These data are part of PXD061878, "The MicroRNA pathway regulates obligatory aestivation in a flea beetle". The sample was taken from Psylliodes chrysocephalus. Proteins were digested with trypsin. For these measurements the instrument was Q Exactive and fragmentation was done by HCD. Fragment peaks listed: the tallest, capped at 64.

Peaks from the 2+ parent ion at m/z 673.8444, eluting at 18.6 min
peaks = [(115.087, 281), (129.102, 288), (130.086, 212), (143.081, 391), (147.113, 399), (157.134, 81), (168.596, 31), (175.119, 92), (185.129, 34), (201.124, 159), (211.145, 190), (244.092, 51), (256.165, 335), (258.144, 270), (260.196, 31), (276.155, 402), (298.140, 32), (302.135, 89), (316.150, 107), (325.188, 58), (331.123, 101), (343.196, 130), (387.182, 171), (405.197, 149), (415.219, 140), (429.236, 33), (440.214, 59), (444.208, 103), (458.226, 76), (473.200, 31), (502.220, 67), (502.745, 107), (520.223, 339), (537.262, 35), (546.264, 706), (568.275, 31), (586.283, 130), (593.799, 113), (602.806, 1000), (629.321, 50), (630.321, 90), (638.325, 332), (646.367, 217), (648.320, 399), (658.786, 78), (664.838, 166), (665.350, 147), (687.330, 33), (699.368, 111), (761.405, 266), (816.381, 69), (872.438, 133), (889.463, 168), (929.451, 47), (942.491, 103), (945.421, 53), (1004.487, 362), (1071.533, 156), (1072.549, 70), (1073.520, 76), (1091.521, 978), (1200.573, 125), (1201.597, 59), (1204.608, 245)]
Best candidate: AALSDQIKDEEK
Assignment confidence: 99%
Other possibilities: none found
Theoretical neutral mass: 1345.6725 Da
Mass error: +1.3 ppm
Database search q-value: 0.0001
Taxon: Psylliodes chrysocephalus
Measured neutral mass: 1345.674 Da
Residues whose order the peaks leave open: none
Fragment matches: 115.09 -> a2 | 129.10 -> y1-H2O | 130.09 -> y1-NH3 | 143.08 -> b2 | 147.11 -> y1 | 157.13 -> int AL-CO | 185.13 -> int AL | 201.12 -> int LS | 244.09 -> int DQ | 256.17 -> b3 | 258.14 -> y2-H2O | 276.16 -> y2 | 298.14 -> int LSD-H2O | 316.15 -> int LSD | 325.19 -> b4-H2O | 331.12 -> int SDQ | 343.20 -> b4 | 405.20 -> y3 | 440.21 -> b5-H2O | 444.21 -> int LSDQ | 458.23 -> b5 | 502.75 -> y8++ | 520.22 -> y4 | 537.26 -> y9-H2O++ | 546.26 -> y9++ | 568.28 -> b6-H2O | 586.28 -> b6 | 593.80 -> y10-H2O++ | 602.81 -> y10++ | 629.32 -> y11-H2O++ | 638.33 -> y11++ | 648.32 -> y5 | 664.84 -> p-H2O++ | 699.37 -> b7 | 761.41 -> y6 | 872.44 -> y7-NH3 | 889.46 -> y7 | 942.49 -> b9 | 1004.49 -> y8 | 1071.53 -> b10 | 1073.52 -> y9-H2O | 1091.52 -> y9 | 1200.57 -> b11 | 1204.61 -> y10